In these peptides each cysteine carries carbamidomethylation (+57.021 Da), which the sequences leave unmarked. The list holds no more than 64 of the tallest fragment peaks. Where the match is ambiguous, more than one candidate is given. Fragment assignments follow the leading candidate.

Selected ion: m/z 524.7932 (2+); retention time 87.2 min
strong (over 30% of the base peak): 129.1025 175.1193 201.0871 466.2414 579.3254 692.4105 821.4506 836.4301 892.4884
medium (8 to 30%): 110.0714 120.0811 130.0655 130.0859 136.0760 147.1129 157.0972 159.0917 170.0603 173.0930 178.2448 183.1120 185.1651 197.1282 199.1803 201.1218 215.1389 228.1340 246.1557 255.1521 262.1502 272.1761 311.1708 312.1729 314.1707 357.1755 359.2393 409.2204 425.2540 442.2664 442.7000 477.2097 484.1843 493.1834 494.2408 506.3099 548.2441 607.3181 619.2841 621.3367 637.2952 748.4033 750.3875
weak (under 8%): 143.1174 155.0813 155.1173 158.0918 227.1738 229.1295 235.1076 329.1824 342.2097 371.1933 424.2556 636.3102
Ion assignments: 120.0811 (F immonium) | 129.1025 (a2) | 157.0972 (b2) | 158.0918 (y1-17) | 173.0930 (int AE-28) | 175.1193 (y1) | 199.1803 (int LL-28) | 201.0871 (int AE) | 227.1738 (int LL) | 228.1340 (b3) | 235.1076 (int FS) | 262.1502 (y2) | 314.1707 (int AEL) | 329.1824 (a4) | 357.1755 (b4) | 409.2204 (y3) | 466.2414 (y4) | 579.3254 (y5) | 692.4105 (y6) | 821.4506 (y7) | 892.4884 (y8)
Ranking:
  GVAELLGFSR - very high
Modified residues: none
Chemical formula: C47H77N13O14
Calculated mass: 1047.5713 Da
Precursor mass error: +0.5 ppm
Share of listed intensity explained: 55%
Backbone bonds with an ion: 8 of 9
Precursor neutral mass: 1047.572 Da
Order not shown by the fragments: G1-V2
Apparently also in the isolation window: ELDHAAWEDFLAR (3+, m/z 524.92): 246.1557 (y2) | 359.2393 (y3) | 506.3099 (y4) | 621.3367 (y5) | 637.2952 (b6)

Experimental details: Sampled organism(s): Moorella thermoacetica ATCC 39073. Proteolysis was carried out with trypsin. Instrument and fragmentation method: Orbitrap Fusion Lumos, HCD.